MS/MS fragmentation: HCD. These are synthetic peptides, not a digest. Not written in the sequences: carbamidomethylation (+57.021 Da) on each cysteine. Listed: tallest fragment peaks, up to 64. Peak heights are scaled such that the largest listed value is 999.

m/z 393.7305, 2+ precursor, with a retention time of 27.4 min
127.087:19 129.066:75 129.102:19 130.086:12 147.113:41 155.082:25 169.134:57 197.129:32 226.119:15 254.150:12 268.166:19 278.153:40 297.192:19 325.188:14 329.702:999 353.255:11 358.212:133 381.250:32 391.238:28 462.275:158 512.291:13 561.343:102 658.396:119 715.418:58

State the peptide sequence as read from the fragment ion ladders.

Precursor: m/z 393.7305; charge: 2+; neutral mass: 785.446 Da.

y ladder as read from the C-terminus, with water plus a proton (19.018) as the base:
y1 147.113: +128.095 = K
y2 278.153: +131.040 = M
y3 391.238: +113.085 = L/I
y4 462.275: +71.037 = A
y5 561.343: +99.068 = V
y6 658.396: +97.053 = P
y7 715.418: +57.022 = G
Intact peptide (MH+) less the final y ion: 71.04 = A

b-ion ladder, read starting at the N-terminus, from a single proton (1.007):
b(n) 129.066: +128.059 = a gap consistent with Q, or A + G
b(n) 226.119: +97.053 = P
b(n) 325.188: +99.069 = V

The assignment is AGPVAIMK, and calculation gives its mass as 785.447 Da. The steps do not tell L from I, so the letters chosen there are not shown by the ladders.

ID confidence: 99%
Annotation: 147.113: y1, 278.153: y2, 391.238: y3, 462.275: y4, 561.343: y5, 658.396: y6, 329.702: y6++, 715.418: y7, 358.212: y7++, 129.066: b2, 226.119: b3, 325.188: b4, 129.102: y1-H2O, 130.086: y1-NH3, 297.192: a4, 127.087: int. GP-CO, 155.082: int. GP, 169.134: int. PV-CO, 197.129: int. PV, 254.150: int. GPV, 268.166: int. PVA, 381.250: int. PVAI, 512.291: int. PVAIM